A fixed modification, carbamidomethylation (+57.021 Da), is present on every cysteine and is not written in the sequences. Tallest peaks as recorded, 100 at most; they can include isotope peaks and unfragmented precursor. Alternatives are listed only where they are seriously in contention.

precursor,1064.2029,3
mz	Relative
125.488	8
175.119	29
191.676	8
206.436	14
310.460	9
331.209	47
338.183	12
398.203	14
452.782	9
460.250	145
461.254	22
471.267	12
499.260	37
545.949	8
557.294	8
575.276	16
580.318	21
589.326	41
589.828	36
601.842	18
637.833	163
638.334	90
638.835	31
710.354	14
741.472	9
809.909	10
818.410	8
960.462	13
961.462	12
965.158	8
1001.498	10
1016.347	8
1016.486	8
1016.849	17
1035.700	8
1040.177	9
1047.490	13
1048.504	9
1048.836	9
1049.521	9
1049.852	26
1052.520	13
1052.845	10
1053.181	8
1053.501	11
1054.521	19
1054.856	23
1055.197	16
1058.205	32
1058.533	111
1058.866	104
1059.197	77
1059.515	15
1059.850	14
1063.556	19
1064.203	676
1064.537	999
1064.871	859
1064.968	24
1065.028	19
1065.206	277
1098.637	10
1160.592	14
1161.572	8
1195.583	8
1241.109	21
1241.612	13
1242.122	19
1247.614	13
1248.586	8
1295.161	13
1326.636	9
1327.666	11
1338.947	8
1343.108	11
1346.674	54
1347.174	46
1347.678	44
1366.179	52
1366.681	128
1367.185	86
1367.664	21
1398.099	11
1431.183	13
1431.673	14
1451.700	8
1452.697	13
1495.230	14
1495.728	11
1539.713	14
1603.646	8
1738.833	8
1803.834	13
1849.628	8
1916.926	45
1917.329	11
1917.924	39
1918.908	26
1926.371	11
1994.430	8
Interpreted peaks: precursor+++ M+1 (1064.537); precursor+++ M+2 (1064.871); precursor+++ (1064.203); precursor+++ M+3 (1065.206); b12++ (637.833); y4 (460.250); b26++ M+1 (1366.681); precursor-NH3+++ (1058.533); precursor-NH3+++ M+1 (1058.866); b12++ M+1 (638.334); b26++ M+2 (1367.185); precursor-NH3+++ M+2 (1059.197); y25++ (1346.674); b26++ (1366.179); y3 (331.209); y25++ M+1 (1347.174); y18 (1916.926); y25++ M+2 (1347.678); y18 M+1 (1917.924); b5 (499.260); precursor-H2O+++ (1058.205); b12++ M+2 (638.835); y1 (175.119); y4 M+1 (461.254); y23++ (1241.109); b11++ (580.318); y23++ M+2 (1242.122); y5 (575.276); b7 (710.354); y11 (1160.592); y10 (1047.490); y17 (1803.834); y23++ M+1 (1241.612); y12 (1247.614); y9 (960.462); y14 M+1 (1452.697); a5 (471.267); y9 M+1 (961.462); y19++ (1016.486); y14 (1451.700); b15-NH3++ (818.410)
Ranking:
1. GSPTRPNPPVRN(deam)LHQSGFSLSGTQVDEGVR - 85%
Mods: deamidation on N12 | Precursor error: -1.5 ppm | Explained intensity: 85% | Bond coverage: 14 of 29

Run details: Origin (species): Homo sapiens. Sample details: clinical group: histologically normal; time: adult; material: urinary bladder; extract: basic reversed-phase peptide fractionation; method: basic reversed-phase fractionation, LTQ Orbitrap Elite; fraction: 11. Protease: trypsin. The peptide ions were fragmented by HCD.